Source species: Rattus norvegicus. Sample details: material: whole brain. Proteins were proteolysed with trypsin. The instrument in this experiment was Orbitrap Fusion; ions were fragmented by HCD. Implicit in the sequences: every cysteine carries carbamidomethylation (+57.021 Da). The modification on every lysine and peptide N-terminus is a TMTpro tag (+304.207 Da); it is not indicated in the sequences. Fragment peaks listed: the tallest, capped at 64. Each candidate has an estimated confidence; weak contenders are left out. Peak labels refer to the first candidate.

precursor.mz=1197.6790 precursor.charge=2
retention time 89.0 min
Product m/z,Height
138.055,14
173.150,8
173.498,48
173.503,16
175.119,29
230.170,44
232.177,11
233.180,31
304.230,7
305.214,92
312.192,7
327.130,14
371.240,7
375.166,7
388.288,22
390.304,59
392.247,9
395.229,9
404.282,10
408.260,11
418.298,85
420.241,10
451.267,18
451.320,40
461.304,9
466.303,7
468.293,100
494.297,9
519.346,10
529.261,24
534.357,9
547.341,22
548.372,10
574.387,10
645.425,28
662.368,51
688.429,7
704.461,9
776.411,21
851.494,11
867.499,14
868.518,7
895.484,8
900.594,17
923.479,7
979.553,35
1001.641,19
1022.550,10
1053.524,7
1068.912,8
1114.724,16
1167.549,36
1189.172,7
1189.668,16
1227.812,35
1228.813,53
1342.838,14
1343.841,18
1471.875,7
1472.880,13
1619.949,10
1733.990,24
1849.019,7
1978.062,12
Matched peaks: 175.12: y1+ +R; 371.24: y3+ +PV; 468.29: y4+ +P; 900.59: y5+ +K; 1001.64: y6+ +T; 1114.72: y7+ +I; 1227.81: y8+ +I; 1342.84: y9+ +D; 1471.88: y10+ +E; 418.30: b1+ +I; 547.34: b2+ +E; 662.37: b3+ +D; 776.41: b4+ +N; 923.48: b5+ +F; 1167.55: b7+ +ED; 451.27: y4-NH3+; 390.30: a1+; 519.35: a2+; 895.48: a5+; 1189.17: parent-NH3++; 534.36: internal TK; 305.21: cleaved tag; 1189.67: parent-NH3++ 13C; 1228.81: y8+ 13C; 1343.84: y9+ 13C
Shortlist: {"IEDNFEDIITKPPVR": "99%"}
Modifications: only the fixed ones; Molecular formula: C96[13C]14H178N22[15N]4O32; Calculated mass: 2393.3452 Da; Mass error: -0.7 ppm; Backbone bonds with an ion: 13 of 14; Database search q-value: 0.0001; Protein: Cytoplasmic dynein 1 light intermediate chain 1 (Dync1li1, Q9QXU8); Observed mass: 2393.343 Da